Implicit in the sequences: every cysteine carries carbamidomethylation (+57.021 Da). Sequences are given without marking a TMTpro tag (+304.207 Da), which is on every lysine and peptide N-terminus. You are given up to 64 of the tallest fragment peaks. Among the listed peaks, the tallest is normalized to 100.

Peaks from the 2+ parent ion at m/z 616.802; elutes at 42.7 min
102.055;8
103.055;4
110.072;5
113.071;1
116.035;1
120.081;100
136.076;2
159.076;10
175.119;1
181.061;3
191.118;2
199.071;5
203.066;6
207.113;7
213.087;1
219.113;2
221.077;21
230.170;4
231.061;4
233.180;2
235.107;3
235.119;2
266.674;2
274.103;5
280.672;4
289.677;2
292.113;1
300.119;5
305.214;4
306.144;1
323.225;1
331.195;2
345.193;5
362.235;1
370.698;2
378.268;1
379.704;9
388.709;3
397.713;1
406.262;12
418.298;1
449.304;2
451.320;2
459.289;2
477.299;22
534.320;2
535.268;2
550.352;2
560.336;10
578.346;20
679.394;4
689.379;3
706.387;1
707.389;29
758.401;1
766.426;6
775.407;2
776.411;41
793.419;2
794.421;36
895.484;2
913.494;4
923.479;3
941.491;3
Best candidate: TATESFASD
Est. probability: 99%
Close rivals: nothing close
Calculated mass: 1231.5893 Da
Explained intensity: 81%
Bond coverage: 7 of 8
From protein: Pyruvate kinase PKM (PKM, P14618)
Protein's organism: Homo sapiens
Order not fixed by the main ion series: S8-D9
Fragment annotation: [(221.077, "y2"), (292.113, "y3"), (406.262, "b1"), (477.299, "b2"), (578.346, "b3"), (707.389, "b4"), (794.421, "b5"), (941.491, "b6"), (116.035, "y1-H2O"), (203.066, "y2-H2O"), (274.103, "y3-H2O"), (459.289, "b2-H2O"), (560.336, "b3-H2O"), (689.379, "b4-H2O"), (776.411, "b5-H2O"), (923.479, "b6-H2O"), (378.268, "a1"), (449.304, "a2"), (550.352, "a3"), (679.394, "a4"), (766.426, "a5"), (913.494, "a6"), (159.076, "internal AS"), (191.118, "internal FA-CO"), (207.113, "internal SF-CO"), (219.113, "internal FA"), (235.107, "internal SF"), (306.144, "internal SFA"), (102.055, "imm(E)"), (120.081, "imm(F)"), (305.214, "whole tag")]

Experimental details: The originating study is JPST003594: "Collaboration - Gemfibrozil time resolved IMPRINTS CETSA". Taxon: Homo sapiens. PC3 cells treated with gemfibrozil or DMSO, heat-challenged at several temperatures, soluble proteins digested, TMT16 labelled and pooled per temperature, fractionated offline, analysed on a Q Exactive. Experimental condition: strain: PC3; fraction: 12. The protease used was trypsin. These are HCD spectra acquired on Q Exactive.